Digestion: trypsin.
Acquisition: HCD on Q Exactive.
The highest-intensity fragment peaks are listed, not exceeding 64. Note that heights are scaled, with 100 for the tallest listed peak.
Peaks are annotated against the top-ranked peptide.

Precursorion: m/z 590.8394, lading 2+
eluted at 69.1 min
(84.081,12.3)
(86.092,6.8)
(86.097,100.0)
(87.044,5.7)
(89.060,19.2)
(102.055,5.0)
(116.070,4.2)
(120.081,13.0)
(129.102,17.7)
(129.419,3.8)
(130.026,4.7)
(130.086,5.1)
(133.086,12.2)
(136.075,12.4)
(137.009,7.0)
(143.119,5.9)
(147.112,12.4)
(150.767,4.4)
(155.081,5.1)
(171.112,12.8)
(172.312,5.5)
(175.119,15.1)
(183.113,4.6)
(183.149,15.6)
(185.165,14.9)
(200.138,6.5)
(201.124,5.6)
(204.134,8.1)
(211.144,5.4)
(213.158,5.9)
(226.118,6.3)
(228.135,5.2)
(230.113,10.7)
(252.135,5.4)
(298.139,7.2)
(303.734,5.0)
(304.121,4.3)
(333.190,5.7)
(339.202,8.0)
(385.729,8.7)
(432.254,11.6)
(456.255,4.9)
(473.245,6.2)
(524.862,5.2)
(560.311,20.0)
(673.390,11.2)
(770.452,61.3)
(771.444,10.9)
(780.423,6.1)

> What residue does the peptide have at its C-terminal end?
Arginine, R.

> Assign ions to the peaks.
175.119 y1 +R
333.190 y3 +SA
432.254 y4 +V
560.311 y5 +Q
673.390 y6 +L
770.452 y7 +P
385.729 y7 2+
298.139 b3 +[Gln->pyro-Glu]-QSV
183.149 LP-CO internal
185.165 VL-CO internal
200.138 QV-CO internal
211.144 LP internal
213.158 VL internal
228.135 QV internal
339.202 PLQ internal
86.097 Imm-L/I

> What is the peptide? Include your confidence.
[Gln->pyro-Glu]-QSVLPLQVSAR
How sure: near certain
Lower-ranked matches: none close

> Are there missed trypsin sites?
No.

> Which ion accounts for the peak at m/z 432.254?
That peak, m/z 432.254, is y4: the last 4 residues (VSAR), charge 1+.

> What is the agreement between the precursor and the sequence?
Since the calculated m/z is 590.8379, the error works out to +2.6 ppm.

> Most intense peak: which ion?
At m/z 86.097: Imm-L/I, corresponding to the immonium ion of leucine or isoleucine.